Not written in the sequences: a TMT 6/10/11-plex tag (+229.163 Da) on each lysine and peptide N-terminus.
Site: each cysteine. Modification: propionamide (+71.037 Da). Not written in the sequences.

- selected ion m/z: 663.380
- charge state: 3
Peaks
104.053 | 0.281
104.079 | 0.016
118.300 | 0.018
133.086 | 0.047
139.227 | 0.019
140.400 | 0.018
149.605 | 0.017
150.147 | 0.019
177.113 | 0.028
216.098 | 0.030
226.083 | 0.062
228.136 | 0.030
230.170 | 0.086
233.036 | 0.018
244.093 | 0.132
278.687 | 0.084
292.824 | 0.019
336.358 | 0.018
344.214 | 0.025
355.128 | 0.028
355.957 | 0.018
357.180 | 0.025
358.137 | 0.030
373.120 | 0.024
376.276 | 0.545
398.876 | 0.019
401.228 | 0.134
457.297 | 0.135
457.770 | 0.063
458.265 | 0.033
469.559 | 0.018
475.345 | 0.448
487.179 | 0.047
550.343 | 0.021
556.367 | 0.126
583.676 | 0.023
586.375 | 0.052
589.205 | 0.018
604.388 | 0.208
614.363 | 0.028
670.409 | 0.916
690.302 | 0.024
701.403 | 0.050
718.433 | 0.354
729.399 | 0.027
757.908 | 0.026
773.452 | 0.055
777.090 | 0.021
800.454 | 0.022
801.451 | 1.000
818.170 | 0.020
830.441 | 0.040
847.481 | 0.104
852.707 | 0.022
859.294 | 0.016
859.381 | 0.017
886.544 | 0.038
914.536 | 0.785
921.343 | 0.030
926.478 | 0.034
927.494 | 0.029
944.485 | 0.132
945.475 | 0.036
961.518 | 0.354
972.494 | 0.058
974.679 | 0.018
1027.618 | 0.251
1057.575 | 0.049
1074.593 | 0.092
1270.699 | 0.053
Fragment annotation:
b5	801.45
b4	670.41
b6	914.54
y1	376.28
y2	475.35
y6	961.52
y4	718.43
immonium M	104.05
b7	1027.62
y3	604.39
b2	457.30
y6-NH3	944.49
int NE	244.09
b3	556.37
y5	847.48
y7	1074.59
tag ion	230.17
int NE-H2O	226.08
a5	773.45
b9	1270.70
y3-H2O	586.38
y4-NH3	701.40
y7-NH3	1057.58
int NENE	487.18
y5-NH3	830.44
a6	886.54
int NEN	358.14
int NE-CO	216.10
int IN	228.14
y11-NH3++	757.91
b1	344.21
int INE	357.18
Best match: NIVNMLINENEVK
Probability correct: 99%
Mods: only the fixed ones | Intensity explained: 85% | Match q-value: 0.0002 | Protein's organism: Mus musculus | Residues whose order the peaks leave open: none

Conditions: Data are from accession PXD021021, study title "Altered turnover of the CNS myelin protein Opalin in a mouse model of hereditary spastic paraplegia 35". The analysed material came from Mus musculus. The sample: material: brain myelin; mixed conditions: wild type and FA2H knockout at 6, 13 and 17 months. Digestion was done with trypsin. Which instrument? LTQ Orbitrap Velos. Fragments with a clear isotope pattern were recalculated as singly charged ions.